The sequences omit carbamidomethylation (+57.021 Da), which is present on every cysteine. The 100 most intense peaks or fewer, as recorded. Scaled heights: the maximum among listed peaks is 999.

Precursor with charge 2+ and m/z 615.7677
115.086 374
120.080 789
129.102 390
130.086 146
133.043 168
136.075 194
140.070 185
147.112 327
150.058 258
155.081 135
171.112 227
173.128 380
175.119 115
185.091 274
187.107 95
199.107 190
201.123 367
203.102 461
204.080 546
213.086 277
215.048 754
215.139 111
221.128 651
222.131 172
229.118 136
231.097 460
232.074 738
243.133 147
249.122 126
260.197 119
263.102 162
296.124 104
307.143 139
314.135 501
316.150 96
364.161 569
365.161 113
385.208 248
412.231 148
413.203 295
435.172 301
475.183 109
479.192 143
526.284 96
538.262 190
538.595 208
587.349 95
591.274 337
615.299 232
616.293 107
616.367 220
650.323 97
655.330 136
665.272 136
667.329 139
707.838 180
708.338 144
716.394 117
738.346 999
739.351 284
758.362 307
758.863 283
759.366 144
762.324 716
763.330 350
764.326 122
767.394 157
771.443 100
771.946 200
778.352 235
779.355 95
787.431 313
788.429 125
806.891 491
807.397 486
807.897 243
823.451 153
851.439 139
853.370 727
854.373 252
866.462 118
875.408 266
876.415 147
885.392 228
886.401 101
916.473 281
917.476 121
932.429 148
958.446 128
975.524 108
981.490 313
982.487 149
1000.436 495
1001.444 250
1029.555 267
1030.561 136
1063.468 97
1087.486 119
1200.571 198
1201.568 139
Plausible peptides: {"ETFDFRPGMM": "99%"}
Mods: none
Formula: C54H79N13O16S2
Calculated monoisotopic mass: 1229.5209 Da
Mass error: -0.1 ppm
Share of listed intensity explained: 28%
Cleavages seen: 6 of 9
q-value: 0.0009
Precursor neutral mass: 1229.521 Da
Order not fixed by the main ion series: E1-T2, P7-M9
Peak annotations:
738.346  y6
120.080  F immonium
853.370  y7
1000.436  y8
203.102  a2
231.097  b2
591.274  y5
435.172  y4
739.351  y6 iso1
213.086  b2-H2O
875.408  b7-H2O
150.058  y1
854.373  y7 iso1
1001.444  y8 iso1
778.352  b6-H2O
932.429  b8-H2O
876.415  b7-H2O iso1
475.183  b4-H2O
1063.468  b9-H2O
779.355  b6-H2O iso1

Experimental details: Species: Arabidopsis thaliana. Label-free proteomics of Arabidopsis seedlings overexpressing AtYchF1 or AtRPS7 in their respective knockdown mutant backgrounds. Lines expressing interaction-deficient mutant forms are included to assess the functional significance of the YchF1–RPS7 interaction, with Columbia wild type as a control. Experimental condition: material: whole seedlings; time: 11 days old. The proteins were cleaved with trypsin. MS2 spectra: HCD, acquired on Orbitrap Fusion Lumos.